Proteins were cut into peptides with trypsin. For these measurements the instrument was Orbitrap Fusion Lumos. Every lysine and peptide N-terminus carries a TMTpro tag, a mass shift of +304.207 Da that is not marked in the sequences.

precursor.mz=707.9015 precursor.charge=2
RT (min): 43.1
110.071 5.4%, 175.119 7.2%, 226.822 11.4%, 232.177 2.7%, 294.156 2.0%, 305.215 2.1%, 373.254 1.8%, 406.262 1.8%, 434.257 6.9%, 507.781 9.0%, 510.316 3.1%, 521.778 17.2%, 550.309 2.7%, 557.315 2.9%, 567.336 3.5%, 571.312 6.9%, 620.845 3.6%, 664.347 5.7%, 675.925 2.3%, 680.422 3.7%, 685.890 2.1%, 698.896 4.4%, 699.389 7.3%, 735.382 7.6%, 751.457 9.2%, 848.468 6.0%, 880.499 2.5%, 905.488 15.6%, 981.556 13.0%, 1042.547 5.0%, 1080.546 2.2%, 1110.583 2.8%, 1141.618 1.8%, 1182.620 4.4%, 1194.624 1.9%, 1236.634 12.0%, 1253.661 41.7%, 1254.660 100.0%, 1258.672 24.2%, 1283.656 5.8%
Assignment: ETEAIGHVVR - 0.99
Formula: C55[13C]7H104N16[15N]2O19
Share of listed intensity explained: 36%
Bond coverage: 9 of 9
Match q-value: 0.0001
Peak annotations:
110.071 5.4% (imm(H)), 175.119 7.2% (y1), 226.822 11.4% (?), 232.177 2.7% (?), 294.156 2.0% (internal GHV), 305.215 2.1% (intact tag), 373.254 1.8% (y3), 406.262 1.8% (a1), 434.257 6.9% (b1), 507.781 9.0% (?), 510.316 3.1% (y4), 521.778 17.2% (b7++), 550.309 2.7% (y5-NH3), 557.315 2.9% (?), 567.336 3.5% (y5), 571.312 6.9% (b8++), 620.845 3.6% (b9++), 664.347 5.7% (b3), 675.925 2.3% (?), 680.422 3.7% (y6), 685.890 2.1% (?), 698.896 4.4% (prec-H2O++), 699.389 7.3% (prec-NH3++), 735.382 7.6% (b4), 751.457 9.2% (y7), 848.468 6.0% (b5), 880.499 2.5% (y8), 905.488 15.6% (b6), 981.556 13.0% (?), 1042.547 5.0% (b7), 1080.546 2.2% (?), 1110.583 2.8% (?), 1141.618 1.8% (b8), 1182.620 4.4% (?), 1194.624 1.9% (?), 1236.634 12.0% (?), 1253.661 41.7% (?), 1254.660 100.0% (?), 1258.672 24.2% (?), 1283.656 5.8% (?)